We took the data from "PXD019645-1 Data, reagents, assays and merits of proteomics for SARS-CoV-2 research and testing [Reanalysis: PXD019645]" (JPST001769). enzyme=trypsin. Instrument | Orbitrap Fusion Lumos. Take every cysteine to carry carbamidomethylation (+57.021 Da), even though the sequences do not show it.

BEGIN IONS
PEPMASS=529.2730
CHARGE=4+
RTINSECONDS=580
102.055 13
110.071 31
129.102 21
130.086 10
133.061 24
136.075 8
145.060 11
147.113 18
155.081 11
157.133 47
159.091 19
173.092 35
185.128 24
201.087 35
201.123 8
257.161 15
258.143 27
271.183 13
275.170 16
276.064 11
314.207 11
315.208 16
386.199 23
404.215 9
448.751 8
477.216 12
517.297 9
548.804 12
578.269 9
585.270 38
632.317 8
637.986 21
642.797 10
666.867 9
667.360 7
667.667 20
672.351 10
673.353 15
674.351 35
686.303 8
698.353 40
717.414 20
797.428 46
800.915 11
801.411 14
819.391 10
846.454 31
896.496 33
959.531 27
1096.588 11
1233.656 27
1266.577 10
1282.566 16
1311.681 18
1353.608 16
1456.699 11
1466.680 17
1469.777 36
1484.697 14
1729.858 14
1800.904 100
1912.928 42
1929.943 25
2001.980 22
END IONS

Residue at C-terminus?
Lysine, symbol K.

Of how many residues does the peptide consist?
Residues: 18.

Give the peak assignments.
147.11,y1 +K
275.17,y2 +Q
404.22,y3 +E
517.30,y4 +L
717.41,y6 +SL
846.45,y7 +E
959.53,y8 +L
1096.59,y9 +H
548.80,y9 2+
1233.66,y10 +H
666.87,y11 2+ +V
1469.78,y12 +H
800.92,y13 2+ +M
1729.86,y14 +E
1800.90,y15 +A
1929.94,y16 +E
667.67,y17 3+ +A
185.13,b2 +LA
578.27,b10 2+
1484.70,b13 +LES
129.10,y1-H2O
130.09,y1-NH3
257.16,y2-H2O
258.14,y2-NH3
386.20,y3-H2O
1912.93,y16-NH3
1466.68,b13-H2O
157.13,a2
1456.70,a13
173.09,AE-CO internal
201.09,AE internal
201.12,SL internal
314.21,SLL internal
102.06,E immonium
110.07,H immonium
801.41,y13 2+ M+1

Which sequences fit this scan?
1) LAEAEMHVHHLESLLEQK (0.99)

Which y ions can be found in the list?
y1, y2, y3, y4, y6, y7, y8, y9, y10, y11, y12, y13, y14, y15, y16 and y17.

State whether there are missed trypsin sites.
Missed cleavages: none.

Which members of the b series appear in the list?
b2, b10 and b13.